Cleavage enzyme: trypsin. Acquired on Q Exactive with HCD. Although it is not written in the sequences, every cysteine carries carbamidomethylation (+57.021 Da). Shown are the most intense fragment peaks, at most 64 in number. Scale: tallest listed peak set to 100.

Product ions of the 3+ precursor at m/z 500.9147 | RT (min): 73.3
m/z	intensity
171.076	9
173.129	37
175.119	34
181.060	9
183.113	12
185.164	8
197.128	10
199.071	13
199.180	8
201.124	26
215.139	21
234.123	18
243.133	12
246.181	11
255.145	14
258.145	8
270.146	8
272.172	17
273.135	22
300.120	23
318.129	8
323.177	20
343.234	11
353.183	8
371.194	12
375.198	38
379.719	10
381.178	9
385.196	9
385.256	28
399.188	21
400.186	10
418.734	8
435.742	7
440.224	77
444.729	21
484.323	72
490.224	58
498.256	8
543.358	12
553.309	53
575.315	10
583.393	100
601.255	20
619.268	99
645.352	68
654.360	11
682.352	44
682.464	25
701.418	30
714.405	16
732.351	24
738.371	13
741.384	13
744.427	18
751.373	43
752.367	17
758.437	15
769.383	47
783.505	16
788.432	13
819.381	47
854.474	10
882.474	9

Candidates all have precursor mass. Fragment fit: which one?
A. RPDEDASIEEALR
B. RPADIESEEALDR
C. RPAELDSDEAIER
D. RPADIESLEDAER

RPADIESLEDAER, listed as D. b and y ions with a match: 1 for A, 8 for B, 6 for C and 12 for D.

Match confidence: high, 99%
Annotated peaks:
- y1, 175.119
- y3, 375.198
- y4, 490.224
- y5, 619.268
- y6, 732.351
- y7, 819.381
- b4, 440.224
- b5, 553.309
- b6, 682.352
- b7, 769.383
- b7 2+, 385.196
- b8, 882.474
- y5-H2O, 601.255
- b7-H2O, 751.373
- a6, 654.360
- a7, 741.384
- a8, 854.474
- int. SL-CO, 173.129
- int. SL-H2O, 183.113
- int. SL, 201.124
- int. IE-CO, 215.139
- int. IE, 243.133